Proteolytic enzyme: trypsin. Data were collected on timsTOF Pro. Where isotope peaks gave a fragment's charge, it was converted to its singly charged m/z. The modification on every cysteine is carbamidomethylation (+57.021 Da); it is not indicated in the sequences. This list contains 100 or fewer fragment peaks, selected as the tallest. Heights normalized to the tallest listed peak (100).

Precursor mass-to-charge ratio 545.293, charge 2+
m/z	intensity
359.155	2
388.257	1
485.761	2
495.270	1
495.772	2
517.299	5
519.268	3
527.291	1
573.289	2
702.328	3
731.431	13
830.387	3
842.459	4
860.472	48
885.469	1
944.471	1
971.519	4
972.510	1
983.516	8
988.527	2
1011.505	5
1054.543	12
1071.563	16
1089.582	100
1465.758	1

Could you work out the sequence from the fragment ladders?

The precursor at m/z 545.293, charge 2+, has a neutral mass of 1088.571 Da.

For the y series, read from the C-terminus and start from water plus a proton (19.018):
y? 388.257: +369.239 = an unresolved gap
y? 517.299: +129.042 = E
y? 731.431: +214.132 = a gap (could be L/I + T, in either order)
y? 860.472: +129.041 = E
y? 988.527: +128.055 = Q
What remains between the final y ion and the whole peptide (MH+)? 101.05 = T

From a start of one proton (1.007), the b ions read from the N-terminal end:
b? 359.155: +358.148 = an unresolved gap
b? 573.289: +214.134 = a gap (could be L/I + T, in either order)
b? 702.328: +129.039 = E
b? 830.387: +128.059 = Q
Subtracting water and the last b ion from MH+: 241.18 = a gap (could be K + L/I, in either order)

Sequence with mass gaps: TQE{214.134}EQ{241.18}.

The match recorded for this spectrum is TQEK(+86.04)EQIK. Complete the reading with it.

K(+86.04) weighs 214.132, for the gap of 214.134.
IK weighs 241.179, for the gap of 241.18.
Whole peptide: calculated 1088.571 Da, measured 1088.571.

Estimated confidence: probable, 90%
Peak annotations: parent at 1089.58, y_6 at 860.47, y_5 at 731.43, y_4 at 517.30, y_6-H2O at 842.46, y_7-NH3 at 971.52, b_6 at 830.39, b_5 at 702.33, y_7 at 988.53, b_3 at 359.16, b_4 at 573.29, y_7-H2O 2+ at 485.76, y_3 at 388.26